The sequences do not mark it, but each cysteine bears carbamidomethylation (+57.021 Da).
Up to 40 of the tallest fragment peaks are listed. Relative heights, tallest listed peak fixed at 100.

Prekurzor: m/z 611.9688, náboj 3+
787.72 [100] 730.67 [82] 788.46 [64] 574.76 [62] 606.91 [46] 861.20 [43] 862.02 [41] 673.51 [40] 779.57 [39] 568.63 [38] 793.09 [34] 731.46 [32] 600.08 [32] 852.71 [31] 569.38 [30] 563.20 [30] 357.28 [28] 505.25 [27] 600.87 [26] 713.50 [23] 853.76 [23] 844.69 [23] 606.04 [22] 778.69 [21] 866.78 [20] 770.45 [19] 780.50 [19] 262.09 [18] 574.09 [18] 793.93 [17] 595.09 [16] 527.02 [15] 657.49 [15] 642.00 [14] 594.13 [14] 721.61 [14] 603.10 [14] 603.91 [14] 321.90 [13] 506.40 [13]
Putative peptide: [Acetyl]-AFNNFTRLDAHSAAEK
Chance of being right: 99%
Modifications: acetylation on the N-terminus; Molecular formula: C80H120N24O26; Precursor error: +2.2 ppm; Matched intensity: 36%; Bonds covered: 9 of 15; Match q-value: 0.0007; Measured neutral mass: 1832.885 Da; Residues whose order the peaks leave open: T6-D9, S12-E15
Peak annotations:
787.72 [100] [y14 2+] 730.67 [82] [y13 2+] 788.46 [64] [unknown] 574.76 [62] [unknown] 606.91 [46] [unknown] 861.20 [43] [y15 2+] 862.02 [41] [unknown] 673.51 [40] [y12 2+] 779.57 [39] [unknown] 568.63 [38] [unknown] 793.09 [34] [unknown] 731.46 [32] [unknown] 600.08 [32] [y11 2+] 852.71 [31] [unknown] 569.38 [30] [unknown] 563.20 [30] [unknown] 357.28 [28] [y7 2+ or b3-H2O] 505.25 [27] [y5] 600.87 [26] [unknown] 713.50 [23] [y7] 853.76 [23] [unknown] 844.69 [23] [b15 2+] 606.04 [22] [precursor-H2O 3+] 778.69 [21] [unknown] 866.78 [20] [unknown] 770.45 [19] [unknown] 780.50 [19] [unknown] 262.09 [18] [unknown] 574.09 [18] [unknown] 793.93 [17] [unknown] 595.09 [16] [unknown] 527.02 [15] [unknown] 657.49 [15] [unknown] 642.00 [14] [unknown] 594.13 [14] [unknown] 721.61 [14] [unknown] 603.10 [14] [unknown] 603.91 [14] [unknown] 321.90 [13] [y6 2+] 506.40 [13] [unknown]

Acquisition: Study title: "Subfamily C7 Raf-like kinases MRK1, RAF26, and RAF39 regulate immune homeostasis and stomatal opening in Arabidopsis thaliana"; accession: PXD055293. The sample material stems from Arabidopsis thaliana. Sample conditions: extract: anti-GFP immunoprecipitation. The protein sample was treated with trypsin for digestion. The instrument used was Orbitrap Fusion. Fragment masses are of low resolution, good to about 0.5 m/z.